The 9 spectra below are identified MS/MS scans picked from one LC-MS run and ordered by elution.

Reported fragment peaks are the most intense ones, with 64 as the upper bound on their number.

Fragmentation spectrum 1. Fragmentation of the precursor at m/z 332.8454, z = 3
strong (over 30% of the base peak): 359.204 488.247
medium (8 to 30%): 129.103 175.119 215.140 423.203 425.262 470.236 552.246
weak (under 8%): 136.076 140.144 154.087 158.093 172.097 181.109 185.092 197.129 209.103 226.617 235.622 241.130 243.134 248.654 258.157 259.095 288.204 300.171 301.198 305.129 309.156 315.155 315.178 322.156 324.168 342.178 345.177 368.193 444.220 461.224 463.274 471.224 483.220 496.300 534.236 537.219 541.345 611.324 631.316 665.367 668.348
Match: EAKGDAHLR
Est. probability: 0.90
Error: -0.5 ppm
Neutral mass: 995.514 Da
Order not shown by the fragments: E1-K3
Fragment ions: y1-17 (158.093); y1 (175.119); b4-17^2 (185.092); y4^2 (248.654); y2 (288.204); b4-18 (368.193); y3 (425.262); b5-18 (483.220); y4 (496.300); y5 (611.324); y6 (668.348)

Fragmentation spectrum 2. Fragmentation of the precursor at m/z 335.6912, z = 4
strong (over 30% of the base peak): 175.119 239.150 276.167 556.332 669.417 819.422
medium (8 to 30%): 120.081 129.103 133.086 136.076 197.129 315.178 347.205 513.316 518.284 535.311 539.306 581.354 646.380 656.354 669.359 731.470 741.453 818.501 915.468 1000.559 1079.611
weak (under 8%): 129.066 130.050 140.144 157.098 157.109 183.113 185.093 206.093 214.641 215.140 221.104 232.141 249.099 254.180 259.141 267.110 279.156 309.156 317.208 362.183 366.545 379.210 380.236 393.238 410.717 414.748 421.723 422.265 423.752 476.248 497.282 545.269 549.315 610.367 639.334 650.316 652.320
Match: EIHRKLSEATR
Est. probability: 0.99
Error: -0.8 ppm
Neutral mass: 1338.736 Da
Order not shown by the fragments: E1-I2, H3-S7
Fragment ions: y1-18 (157.109); y1 (175.119); a2 (215.140); y2-17 (259.141); y2 (276.167); y3 (347.205); b3-18 (362.183); y9^3 (366.545); b6-18^2 (380.236); internal HRK (422.265); b7-18^2 (423.752); y4 (476.248); b8^2 (497.282); b4-18 (518.284); y5-18 (545.269); y9^2 (549.315); b5-18 (646.380); y9-18 (1079.611)

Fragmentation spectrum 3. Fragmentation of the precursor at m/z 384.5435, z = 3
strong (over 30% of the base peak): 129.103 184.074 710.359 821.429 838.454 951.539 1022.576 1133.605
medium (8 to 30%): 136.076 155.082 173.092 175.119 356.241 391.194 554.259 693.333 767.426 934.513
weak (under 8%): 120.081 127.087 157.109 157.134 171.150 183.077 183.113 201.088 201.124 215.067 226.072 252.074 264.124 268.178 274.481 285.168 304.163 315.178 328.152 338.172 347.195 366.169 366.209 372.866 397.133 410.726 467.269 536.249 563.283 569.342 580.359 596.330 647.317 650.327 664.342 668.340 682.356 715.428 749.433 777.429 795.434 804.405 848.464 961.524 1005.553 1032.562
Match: EALKRYSER
Est. probability: 0.99
Error: -0.7 ppm
Neutral mass: 1150.609 Da
Order not shown by the fragments: none
Fragment ions: Imm-Y (136.076); y1-18 (157.109); a2 (173.092); y1 (175.119); b2-18 (183.077); b2 (201.088); y2 (304.163); y3 (391.194); y6-18^2 (410.726); y7-18^2 (467.269); y4-18 (536.249); y4 (554.259); b5-18 (580.359); y5-17 (693.333); y5 (710.359); y6-17 (821.429); y6 (838.454); b7 (848.464); y7-17 (934.513); y7 (951.539); y8-17 (1005.553); y8 (1022.576)

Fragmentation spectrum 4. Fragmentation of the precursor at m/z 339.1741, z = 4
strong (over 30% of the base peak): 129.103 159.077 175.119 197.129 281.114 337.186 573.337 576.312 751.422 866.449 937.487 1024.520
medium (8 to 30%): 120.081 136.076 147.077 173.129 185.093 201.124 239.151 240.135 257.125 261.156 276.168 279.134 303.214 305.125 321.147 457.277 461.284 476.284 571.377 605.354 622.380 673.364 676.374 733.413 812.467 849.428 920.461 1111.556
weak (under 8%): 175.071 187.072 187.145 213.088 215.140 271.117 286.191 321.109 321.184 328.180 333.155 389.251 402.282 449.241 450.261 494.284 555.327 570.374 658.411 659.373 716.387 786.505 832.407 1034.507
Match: ELSSADEKRYR
Est. probability: 0.99
Error: -0.8 ppm
Neutral mass: 1352.667 Da
Order not shown by the fragments: E1-L2, R9-Y10
Fragment ions: Imm-Y (136.076); y1 (175.119); a2 (215.140); y3 (494.284); y4-17 (605.354); y4 (622.380); y5-18 (733.413); y5 (751.422); y6-17 (849.428); y6 (866.449); y7-17 (920.461); y7 (937.487); y8 (1024.520); y9 (1111.556)

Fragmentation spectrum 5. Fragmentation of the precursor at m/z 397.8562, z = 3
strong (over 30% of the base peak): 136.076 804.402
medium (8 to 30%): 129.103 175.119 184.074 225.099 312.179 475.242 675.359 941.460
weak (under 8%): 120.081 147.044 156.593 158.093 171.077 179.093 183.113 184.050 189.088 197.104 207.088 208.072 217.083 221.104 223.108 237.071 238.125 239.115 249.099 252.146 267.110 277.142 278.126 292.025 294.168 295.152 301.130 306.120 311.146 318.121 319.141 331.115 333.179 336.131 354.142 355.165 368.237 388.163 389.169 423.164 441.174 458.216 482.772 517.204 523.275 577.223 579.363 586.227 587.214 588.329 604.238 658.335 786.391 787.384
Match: YSHESLYHR
Est. probability: 0.99
Error: -0.1 ppm
Neutral mass: 1190.547 Da
Order not shown by the fragments: Y1-S2
Fragment ions: Imm-Y (136.076); y2^2 (156.593); y1-17 (158.093); y1 (175.119); internal ES-28 (189.088); internal SH-28 (197.104); internal SH-18 (207.088); internal ES (217.083); a2 (223.108); internal SH (225.099); y3^2 (238.125); internal HE-28 (239.115); internal HE-18 (249.099); internal HE (267.110); y2-18 (294.168); y2-17 (295.152); internal YH (301.130); y2 (312.179); internal SHE-18 (336.131); internal SHE (354.142); b3 (388.163); internal SHES (441.174); y3-17 (458.216); y3 (475.242); b4 (517.204); b5-18 (586.227); y4 (588.329); b5 (604.238); y5-17 (658.335); y5 (675.359); y6-18 (786.391); y6 (804.402); y7 (941.460)

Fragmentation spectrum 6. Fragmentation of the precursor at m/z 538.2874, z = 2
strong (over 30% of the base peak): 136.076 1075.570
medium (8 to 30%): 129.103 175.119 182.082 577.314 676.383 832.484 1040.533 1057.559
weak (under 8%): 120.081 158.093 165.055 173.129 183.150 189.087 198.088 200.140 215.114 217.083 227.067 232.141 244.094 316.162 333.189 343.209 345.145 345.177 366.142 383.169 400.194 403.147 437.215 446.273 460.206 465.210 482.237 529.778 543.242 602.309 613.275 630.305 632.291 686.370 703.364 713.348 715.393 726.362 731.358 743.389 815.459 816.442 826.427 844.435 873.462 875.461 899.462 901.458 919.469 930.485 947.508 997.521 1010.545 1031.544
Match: QDRVMLTGR
Est. probability: 0.99
Error: -0.2 ppm
Neutral mass: 1074.560 Da
Order not shown by the fragments: none
Fragment ions: y1-17 (158.093); y1 (175.119); y2-17 (215.114); b2-17 (227.067); y2 (232.141); b2 (244.094); y3-17 (316.162); y3 (333.189); b3-17 (383.169); b3 (400.194); y4 (446.273); b4-17 (482.237); precursor-17^2 (529.778); y5 (577.314); a5 (602.309); b5-17 (613.275); b5 (630.305); y6 (676.383); a6 (715.393); b6-17 (726.362); b6 (743.389); y7-17 (815.459); a7 (816.442); b7-18 (826.427); y7 (832.484); b7 (844.435); a8 (873.462); b8 (901.458); y8-17 (930.485); y8 (947.508); precursor (1075.570)

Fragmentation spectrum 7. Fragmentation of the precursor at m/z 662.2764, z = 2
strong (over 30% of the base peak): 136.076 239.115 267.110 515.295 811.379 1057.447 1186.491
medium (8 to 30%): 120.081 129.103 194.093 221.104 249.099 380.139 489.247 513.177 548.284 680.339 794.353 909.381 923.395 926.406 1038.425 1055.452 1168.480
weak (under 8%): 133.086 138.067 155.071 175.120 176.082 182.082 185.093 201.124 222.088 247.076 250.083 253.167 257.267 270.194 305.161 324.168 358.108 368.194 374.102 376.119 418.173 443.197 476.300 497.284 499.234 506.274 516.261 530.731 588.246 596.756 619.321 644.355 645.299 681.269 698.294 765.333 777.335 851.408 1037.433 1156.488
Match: HEMDIRYDNM
Est. probability: 0.99
Error: -0.1 ppm
Neutral mass: 1322.538 Da
Order not shown by the fragments: R6-D8, N9-M10
Fragment ions: Imm-Y (136.076); a2 (239.115); y2-17 (247.076); b2-18 (249.099); b2 (267.110); internal IR (270.194); internal EMD-18 (358.108); internal EMD (376.119); b3-18 (380.139); b4 (513.177); internal MDIR (516.261); b8^2 (530.731); internal DIRY (548.284); y5-17 (681.269); y5 (698.294); b6-17 (765.333); y6-17 (794.353); y6 (811.379); y7-17 (909.381); y7 (926.406); y8 (1057.447); b9-18 (1156.488); y9-18 (1168.480); y9 (1186.491)

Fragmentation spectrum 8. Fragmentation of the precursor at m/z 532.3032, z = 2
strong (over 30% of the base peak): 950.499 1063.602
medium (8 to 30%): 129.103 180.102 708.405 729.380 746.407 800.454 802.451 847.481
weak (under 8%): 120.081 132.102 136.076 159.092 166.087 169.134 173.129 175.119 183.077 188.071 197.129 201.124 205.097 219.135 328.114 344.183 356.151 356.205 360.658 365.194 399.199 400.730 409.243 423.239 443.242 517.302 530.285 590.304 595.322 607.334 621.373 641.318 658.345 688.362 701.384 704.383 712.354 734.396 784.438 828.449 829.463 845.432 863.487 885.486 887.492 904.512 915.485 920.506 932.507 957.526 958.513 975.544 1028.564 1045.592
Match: AQRSFRVSI
Est. probability: 0.99
Error: -1.5 ppm
Neutral mass: 1062.592 Da
Order not shown by the fragments: A1-R3
Fragment ions: Imm-F (120.081); y1 (132.102); b2-17 (183.077); y2-18 (201.124); y2 (219.135); b3 (356.205); b6-17^2 (365.194); b7^2 (423.239); b5 (590.304); y5 (621.373); y6 (708.405); b6-17 (729.380); b6 (746.407); b7-17 (828.449); y7-17 (847.481); a8 (904.512); b8-17 (915.485); b8 (932.507); y8-17 (975.544); precursor (1063.602)

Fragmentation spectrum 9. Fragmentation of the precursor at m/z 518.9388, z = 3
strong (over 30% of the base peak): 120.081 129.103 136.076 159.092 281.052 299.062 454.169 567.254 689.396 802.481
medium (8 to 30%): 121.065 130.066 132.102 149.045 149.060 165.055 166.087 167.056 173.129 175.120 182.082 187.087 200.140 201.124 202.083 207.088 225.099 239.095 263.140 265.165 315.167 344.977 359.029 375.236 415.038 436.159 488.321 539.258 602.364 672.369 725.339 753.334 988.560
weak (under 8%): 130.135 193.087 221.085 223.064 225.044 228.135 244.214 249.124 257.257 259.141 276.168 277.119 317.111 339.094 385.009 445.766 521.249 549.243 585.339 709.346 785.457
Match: HSNDIWISNIVTR
Est. probability: 0.99
Error: -0.3 ppm
Neutral mass: 1553.795 Da
Order not shown by the fragments: H1-S2, N3-D4
Fragment ions: Imm-W (159.092); y1 (175.120); b2-18 (207.088); b2 (225.099); y2-17 (259.141); y2 (276.168); internal ISN (315.167); internal SND (317.111); y3 (375.236); b4-18 (436.159); b4 (454.169); y4 (488.321); a5 (539.258); b5-18 (549.243); b5 (567.254); y5-17 (585.339); y5 (602.364); y6-17 (672.369); y6 (689.396); a6 (725.339); b6 (753.334); y7-17 (785.457); y7 (802.481); y8 (988.560)

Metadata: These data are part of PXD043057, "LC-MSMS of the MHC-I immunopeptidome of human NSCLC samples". Species sampled: Homo sapiens. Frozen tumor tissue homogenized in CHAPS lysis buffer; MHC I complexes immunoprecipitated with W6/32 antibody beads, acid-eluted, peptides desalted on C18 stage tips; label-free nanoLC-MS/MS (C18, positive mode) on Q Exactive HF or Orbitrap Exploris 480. Conditions of this sample: material: lung tumor tissue; clinical group: non-small cell lung carcinoma; extract: MHC class I immunoprecipitation (W6/32), eluted peptides. Proteolytic digestion was not part of the sample preparation.